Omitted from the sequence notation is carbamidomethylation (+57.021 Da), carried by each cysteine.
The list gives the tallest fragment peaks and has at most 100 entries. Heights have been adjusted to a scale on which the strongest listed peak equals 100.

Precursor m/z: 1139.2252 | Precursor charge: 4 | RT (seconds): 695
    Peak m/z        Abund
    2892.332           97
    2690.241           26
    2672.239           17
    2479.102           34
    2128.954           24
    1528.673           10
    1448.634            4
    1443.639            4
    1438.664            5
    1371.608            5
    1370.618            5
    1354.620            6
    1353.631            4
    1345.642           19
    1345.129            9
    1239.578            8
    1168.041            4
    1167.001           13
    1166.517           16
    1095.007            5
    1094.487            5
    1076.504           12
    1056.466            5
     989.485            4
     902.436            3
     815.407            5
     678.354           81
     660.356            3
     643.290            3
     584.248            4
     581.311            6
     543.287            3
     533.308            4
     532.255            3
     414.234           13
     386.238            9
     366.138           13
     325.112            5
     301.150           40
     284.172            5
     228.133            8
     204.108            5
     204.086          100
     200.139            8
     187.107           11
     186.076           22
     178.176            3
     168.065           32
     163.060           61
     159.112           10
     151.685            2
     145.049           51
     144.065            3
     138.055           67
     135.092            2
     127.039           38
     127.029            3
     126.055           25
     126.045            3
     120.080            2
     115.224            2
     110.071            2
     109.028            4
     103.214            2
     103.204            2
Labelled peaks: 284.172: y2 +HK | 581.311: y5 +PAE | 678.354: y6 +P | 815.407: y7 +H | 902.436: y8 +S | 989.485: y9 +S | 1076.504: y10 +S | 1239.578: y11 +Y | 1370.618: y12 +M | 1528.673: y14 +SA | 643.290: y17+++ +WNV | 2128.954: y20 +GSG | 187.107: b2 +SV | 301.150: b3 +N | 414.234: b4 +L | 660.356: y6-H2O | 1056.466: y20-NH3++ | 543.287: b5-H2O | 1094.487: b21-H2O++ | 1095.007: b21-NH3++ | 159.112: a2 | 386.238: a4 | 138.055: HexNAc fragment oxonium | 144.065: HexNAc fragment oxonium | 168.065: HexNAc-2H2O oxonium | 186.076: HexNAc-H2O oxonium | 204.086: HexNAc oxonium | 366.138: HexHexNAc oxonium | 1345.129: Y0++ | 2892.332: Y1 | 200.139: internal-NL-CO | 228.133: internal-NL | 110.071: immonium H | 120.080: immonium F
Call: SVNLFGSGWN(+1864.63)VSAMYSSSHPPAEHK - 0.90
Mods: an N-glycan of composition HexNAc2Hex9 on N10; Error: -0.3 ppm; Intensity explained: 63%; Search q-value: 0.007; Measured neutral mass: 4552.872 Da; Order taken from the database: S1-V2, G6-G8, W9-V11, S12-A13, P21-E23, H24-K25

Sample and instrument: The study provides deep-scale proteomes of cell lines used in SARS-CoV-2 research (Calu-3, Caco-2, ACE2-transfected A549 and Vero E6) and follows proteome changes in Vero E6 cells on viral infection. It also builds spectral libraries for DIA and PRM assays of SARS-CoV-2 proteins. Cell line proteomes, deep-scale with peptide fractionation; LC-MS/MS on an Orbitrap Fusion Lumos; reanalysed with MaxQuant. The protein sample was treated with trypsin for digestion. Spectrometer: Orbitrap Fusion Lumos.